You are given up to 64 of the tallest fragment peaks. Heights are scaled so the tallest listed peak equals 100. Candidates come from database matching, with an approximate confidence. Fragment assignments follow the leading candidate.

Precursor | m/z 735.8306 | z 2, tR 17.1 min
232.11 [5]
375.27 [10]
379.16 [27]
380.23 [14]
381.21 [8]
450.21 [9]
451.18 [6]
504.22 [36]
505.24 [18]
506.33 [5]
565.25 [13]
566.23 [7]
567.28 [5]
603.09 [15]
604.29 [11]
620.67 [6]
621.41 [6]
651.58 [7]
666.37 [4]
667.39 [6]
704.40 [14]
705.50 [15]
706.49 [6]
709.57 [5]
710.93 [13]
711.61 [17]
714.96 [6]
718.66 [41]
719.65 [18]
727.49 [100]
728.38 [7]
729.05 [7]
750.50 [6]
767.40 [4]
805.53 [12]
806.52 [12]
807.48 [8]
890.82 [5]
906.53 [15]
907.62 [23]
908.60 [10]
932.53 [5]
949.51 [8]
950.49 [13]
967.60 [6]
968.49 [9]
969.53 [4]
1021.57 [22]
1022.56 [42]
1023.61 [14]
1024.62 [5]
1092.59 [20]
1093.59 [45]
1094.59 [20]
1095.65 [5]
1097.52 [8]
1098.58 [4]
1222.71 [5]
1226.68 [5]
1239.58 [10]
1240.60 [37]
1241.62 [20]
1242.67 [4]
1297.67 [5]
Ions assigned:
375.27 y_3 +EAR
504.22 y_4 +E
704.40 y_6 +TV
805.53 y_7 +T
906.53 y_8 +T
1021.57 y_9 +D
1092.59 y_10 +A
1239.58 y_11 +F
232.11 b_2 +C[Carbamidomethyl]A
379.16 b_3 +F
450.21 b_4 +A
565.25 b_5 +D
666.37 b_6 +T
767.40 b_7 +T
967.60 b_9 +TV
1222.71 y_11-NH3
949.51 b_9-H2O
Match: C[Carbamidomethyl]AFADTTTVEEAR
P(correct): 99%
Modifications: carbamidomethylation on C1
Calculated monoisotopic mass: 1469.6457 Da
Error: +0.7 ppm
Explained intensity: 25%
Bonds covered: 8 of 12
Protein's organism: Leishmania infantum
Neutral mass: 1469.647 Da

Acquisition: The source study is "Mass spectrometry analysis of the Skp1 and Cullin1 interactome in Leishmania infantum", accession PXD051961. Organism of origin: Leishmania infantum. Digest: trypsin. Data were collected with CID fragmentation on LTQ Orbitrap Velos. The fragment scans are low resolution (about ±0.5 m/z).